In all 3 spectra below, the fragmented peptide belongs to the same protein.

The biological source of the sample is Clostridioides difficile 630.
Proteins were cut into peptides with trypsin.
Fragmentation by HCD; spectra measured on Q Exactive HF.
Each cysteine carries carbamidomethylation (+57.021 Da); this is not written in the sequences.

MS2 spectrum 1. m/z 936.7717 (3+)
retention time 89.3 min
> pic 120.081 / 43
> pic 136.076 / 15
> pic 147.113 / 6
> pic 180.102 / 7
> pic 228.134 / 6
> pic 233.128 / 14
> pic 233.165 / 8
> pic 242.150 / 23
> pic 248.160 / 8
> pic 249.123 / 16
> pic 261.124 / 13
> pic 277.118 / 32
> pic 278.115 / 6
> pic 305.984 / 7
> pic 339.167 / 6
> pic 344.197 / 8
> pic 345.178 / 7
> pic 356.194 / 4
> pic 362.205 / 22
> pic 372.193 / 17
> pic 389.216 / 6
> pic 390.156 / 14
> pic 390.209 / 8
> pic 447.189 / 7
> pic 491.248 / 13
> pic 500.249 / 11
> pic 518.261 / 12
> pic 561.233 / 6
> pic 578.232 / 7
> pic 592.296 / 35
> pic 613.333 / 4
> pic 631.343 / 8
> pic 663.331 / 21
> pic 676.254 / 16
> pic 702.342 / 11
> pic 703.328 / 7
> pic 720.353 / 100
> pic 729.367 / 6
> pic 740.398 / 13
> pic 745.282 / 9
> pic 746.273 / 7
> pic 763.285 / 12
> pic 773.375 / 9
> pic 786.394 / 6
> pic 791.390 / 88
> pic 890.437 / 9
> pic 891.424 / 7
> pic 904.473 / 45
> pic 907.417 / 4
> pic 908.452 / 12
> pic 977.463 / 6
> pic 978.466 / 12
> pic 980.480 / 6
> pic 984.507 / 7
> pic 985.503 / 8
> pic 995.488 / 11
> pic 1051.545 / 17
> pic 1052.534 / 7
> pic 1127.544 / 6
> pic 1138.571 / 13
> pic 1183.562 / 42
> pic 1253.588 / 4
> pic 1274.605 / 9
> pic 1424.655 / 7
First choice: EFIQLNYSPYEGNDSFLAGATENTK
ID confidence: 99%
Lower-ranked matches: n/a
Ions assigned: 720.35 [y7], 791.39 [y8], 904.47 [y9], 120.08 [Imm-F], 592.30 [y5], 277.12 [b2], 242.15 [int(IQ)], 362.21 [y3], 663.33 [y6], 1051.55 [y10], 372.19 [b3-H2O], 249.12 [a2], 676.25 [int(PYEGND)], 136.08 [Imm-Y], 233.13 [int(PY-CO)], 1138.57 [y11], 491.25 [y4], 261.12 [int(PY)], 518.26 [b4], 978.47 [b8-NH3], 908.45 [b7], 500.25 [b4-H2O], 702.34 [y7-H2O], 995.49 [b8], 773.38 [y8-H2O], 890.44 [b7-H2O], 248.16 [y2], 344.20 [y3-H2O], 631.34 [b5], 390.21 [b3], 447.19 [int(PYEG)], 345.18 [y3-NH3], 891.42 [b7-NH3], 703.33 [y7-NH3], 1424.66 [y14], 147.11 [y1], 977.46 [b8-H2O], 561.23 [int(PYEGN)], 389.22 [int(FIQ)], 278.12 [int(NY)], 228.13 [int(LN)], 356.19 [int(QLN)], 1253.59 [y12], 613.33 [b5-H2O], 907.42 [y17²⁺]

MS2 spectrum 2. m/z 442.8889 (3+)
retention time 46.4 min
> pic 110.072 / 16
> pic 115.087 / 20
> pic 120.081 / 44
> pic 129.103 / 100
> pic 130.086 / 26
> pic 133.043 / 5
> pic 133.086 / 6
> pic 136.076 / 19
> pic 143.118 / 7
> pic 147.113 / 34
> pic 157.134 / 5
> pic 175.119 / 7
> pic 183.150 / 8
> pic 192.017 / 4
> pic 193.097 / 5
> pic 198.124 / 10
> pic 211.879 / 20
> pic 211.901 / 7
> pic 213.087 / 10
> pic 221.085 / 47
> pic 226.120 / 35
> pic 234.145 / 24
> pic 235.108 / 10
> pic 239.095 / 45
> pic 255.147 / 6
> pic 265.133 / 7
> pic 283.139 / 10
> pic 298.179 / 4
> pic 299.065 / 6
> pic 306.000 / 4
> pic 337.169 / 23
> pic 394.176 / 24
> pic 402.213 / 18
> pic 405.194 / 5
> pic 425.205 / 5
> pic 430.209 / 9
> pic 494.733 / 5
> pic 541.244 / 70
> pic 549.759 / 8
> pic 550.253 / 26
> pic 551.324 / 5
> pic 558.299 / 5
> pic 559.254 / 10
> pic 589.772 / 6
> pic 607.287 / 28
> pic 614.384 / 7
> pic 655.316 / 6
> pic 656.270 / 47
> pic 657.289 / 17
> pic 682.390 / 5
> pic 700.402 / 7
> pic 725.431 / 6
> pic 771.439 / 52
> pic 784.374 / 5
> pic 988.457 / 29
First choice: LPQGFKDFCSK
ID confidence: 99%
Lower-ranked matches: n/a
Ions assigned: 129.10 [y1-H2O], 541.24 [y4], 656.27 [y5], 120.08 [Imm-F], 147.11 [y1], 988.46 [y8], 607.29 [y10²⁺], 130.09 [y1-NH3], 550.25 [y9-NH3²⁺], 234.15 [y2], 394.18 [y3], 283.14 [int(PQG)], 430.21 [int(PQGF)], 549.76 [y9-H2O²⁺], 183.15 [a2], 133.04 [Imm-C(cam)], 494.73 [y8²⁺], 784.37 [y6], 405.19 [y10³⁺]

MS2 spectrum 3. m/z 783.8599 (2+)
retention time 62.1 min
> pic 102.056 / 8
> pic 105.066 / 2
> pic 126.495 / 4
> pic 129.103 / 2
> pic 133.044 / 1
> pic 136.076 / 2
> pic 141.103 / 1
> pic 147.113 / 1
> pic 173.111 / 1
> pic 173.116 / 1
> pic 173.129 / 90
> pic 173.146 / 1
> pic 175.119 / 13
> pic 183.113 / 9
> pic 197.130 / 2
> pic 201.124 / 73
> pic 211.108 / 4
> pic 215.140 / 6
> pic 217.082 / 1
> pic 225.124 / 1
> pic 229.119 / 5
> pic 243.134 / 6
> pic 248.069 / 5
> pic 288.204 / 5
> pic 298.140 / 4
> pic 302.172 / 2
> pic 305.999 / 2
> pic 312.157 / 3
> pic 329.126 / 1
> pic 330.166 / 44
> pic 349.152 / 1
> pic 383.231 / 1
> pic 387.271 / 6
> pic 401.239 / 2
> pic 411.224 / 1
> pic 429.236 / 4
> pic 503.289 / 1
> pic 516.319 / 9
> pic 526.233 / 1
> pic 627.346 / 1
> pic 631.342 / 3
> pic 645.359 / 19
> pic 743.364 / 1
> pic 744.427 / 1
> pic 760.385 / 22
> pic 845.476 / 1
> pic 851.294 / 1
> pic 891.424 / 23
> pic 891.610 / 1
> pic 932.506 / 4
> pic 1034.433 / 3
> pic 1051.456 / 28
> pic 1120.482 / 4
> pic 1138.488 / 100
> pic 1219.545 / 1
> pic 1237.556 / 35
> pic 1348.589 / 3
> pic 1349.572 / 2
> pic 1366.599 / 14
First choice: SLEVSCMDEEVIR
ID confidence: 99%
Lower-ranked matches: n/a
Ions assigned: 1138.49 [y9], 173.13 [a2], 201.12 [b2], 330.17 [b3], 1237.56 [y10], 1051.46 [y8], 891.42 [y7], 760.39 [y6], 645.36 [y5], 1366.60 [y11], 175.12 [y1], 183.11 [b2-H2O], 516.32 [y4], 102.06 [Imm-E], 387.27 [y3], 243.13 [int(LE)], 215.14 [int(LE-CO)], 288.20 [y2], 248.07 [int(SC)], 229.12 [int(EV)], 1120.48 [y9-H2O], 211.11 [int(EV-H2O)], 429.24 [b4], 1034.43 [y8-NH3], 312.16 [b3-H2O], 1348.59 [y11-H2O], 401.24 [a4], 302.17 [a3], 1349.57 [y11-NH3], 133.04 [Imm-C(cam)], 225.12 [int(LE-H2O)], 627.35 [y5-H2O], 1219.55 [y10-H2O], 526.23 [y8²⁺], 743.36 [y6-NH3], 411.22 [b4-H2O]

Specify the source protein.
Formate acetyltransferase (plfB, Q189V5).

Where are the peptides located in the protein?
EFIQLNYSPYEGNDSFLAGATENTK (20-44), SLEVSCMDEEVIR (195-207), LPQGFKDFCSK (368-378).

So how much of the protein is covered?
The coverage comes to 49 of 743 residues, or 7%.